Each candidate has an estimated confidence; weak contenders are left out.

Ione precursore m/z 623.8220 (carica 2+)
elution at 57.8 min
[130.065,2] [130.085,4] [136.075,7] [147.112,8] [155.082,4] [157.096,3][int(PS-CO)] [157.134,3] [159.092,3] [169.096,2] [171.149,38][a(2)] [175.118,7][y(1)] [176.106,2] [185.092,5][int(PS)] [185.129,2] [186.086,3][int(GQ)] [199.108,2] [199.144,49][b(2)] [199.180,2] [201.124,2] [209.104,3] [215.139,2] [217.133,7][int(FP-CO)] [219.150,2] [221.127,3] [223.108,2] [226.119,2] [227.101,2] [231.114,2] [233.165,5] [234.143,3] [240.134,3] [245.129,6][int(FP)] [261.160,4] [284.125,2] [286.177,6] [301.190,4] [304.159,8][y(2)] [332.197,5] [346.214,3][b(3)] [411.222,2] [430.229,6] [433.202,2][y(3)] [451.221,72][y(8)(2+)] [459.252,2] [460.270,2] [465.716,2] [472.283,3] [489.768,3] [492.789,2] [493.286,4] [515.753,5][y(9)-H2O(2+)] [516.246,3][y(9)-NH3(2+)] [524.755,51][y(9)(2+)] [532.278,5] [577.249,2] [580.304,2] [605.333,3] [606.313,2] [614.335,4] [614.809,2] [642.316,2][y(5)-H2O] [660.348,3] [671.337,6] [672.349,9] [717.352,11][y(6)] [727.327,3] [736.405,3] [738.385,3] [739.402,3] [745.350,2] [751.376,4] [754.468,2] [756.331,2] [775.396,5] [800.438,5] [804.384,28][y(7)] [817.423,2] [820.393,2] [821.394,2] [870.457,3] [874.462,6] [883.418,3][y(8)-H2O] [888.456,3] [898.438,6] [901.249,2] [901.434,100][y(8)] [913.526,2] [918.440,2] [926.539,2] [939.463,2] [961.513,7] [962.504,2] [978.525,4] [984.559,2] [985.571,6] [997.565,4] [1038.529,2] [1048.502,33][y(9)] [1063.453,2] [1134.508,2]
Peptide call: VVFPSGQVEER - 0.99
Chemical formula: C55H87N15O18 | Monoisotopic mass: 1245.6354 Da | Precursor mass error: -4.7 ppm | Bonds covered: 7 of 10 | Species: Cricetulus griseus | Measured neutral mass: 1245.629 Da | Residues the ladder does not order: G6-V8

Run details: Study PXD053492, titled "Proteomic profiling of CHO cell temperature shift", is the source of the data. Source species: Cricetulus griseus. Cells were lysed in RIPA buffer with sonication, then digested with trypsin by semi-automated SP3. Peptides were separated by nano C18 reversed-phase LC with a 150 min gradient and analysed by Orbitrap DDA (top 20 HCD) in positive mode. Protease for the digest: trypsin. Recorded with HCD fragmentation (instrument: Orbitrap Eclipse).